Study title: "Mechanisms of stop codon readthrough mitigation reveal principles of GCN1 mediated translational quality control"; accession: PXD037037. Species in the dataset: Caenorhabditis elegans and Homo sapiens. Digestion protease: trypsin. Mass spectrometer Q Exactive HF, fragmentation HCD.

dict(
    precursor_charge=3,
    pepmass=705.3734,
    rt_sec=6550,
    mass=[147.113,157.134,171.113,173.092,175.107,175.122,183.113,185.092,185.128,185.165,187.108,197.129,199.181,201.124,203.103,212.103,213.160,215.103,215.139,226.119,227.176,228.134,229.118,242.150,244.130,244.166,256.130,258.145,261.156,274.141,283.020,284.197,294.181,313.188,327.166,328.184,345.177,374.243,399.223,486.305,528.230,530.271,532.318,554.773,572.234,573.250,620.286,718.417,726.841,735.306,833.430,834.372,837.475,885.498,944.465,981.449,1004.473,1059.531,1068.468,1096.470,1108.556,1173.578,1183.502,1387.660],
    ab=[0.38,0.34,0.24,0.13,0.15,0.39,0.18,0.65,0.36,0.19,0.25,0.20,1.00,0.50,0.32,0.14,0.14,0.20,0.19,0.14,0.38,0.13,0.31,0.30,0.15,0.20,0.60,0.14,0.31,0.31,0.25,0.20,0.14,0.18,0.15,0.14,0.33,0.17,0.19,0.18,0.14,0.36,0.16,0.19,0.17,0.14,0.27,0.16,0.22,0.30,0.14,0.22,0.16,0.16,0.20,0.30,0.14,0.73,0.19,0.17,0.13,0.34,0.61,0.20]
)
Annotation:
y1 147.113
y2 261.156
y3 374.243
y5 532.318
y6 718.417
y7 833.430
y9 1059.531
y9++ 530.271
y10 1173.578
y12 1387.660
b2 203.103
b3 274.141
b4 345.177
y2-NH3 244.130
y5-NH3++ 258.145
y8-H2O 944.465
b2-H2O 185.092
b3-H2O 256.130
b4-H2O 327.166
a2 175.107
internal AAV 242.150
internal VAL 284.197
internal AAVA 313.188
internal LVD 328.184
internal ALVD 399.223
internal PEDK[Carboxymethyl] 528.230
Assignment: TTAAVALVDVNPEDK[Carboxymethyl]SALNK (75%); or something unlisted (25%)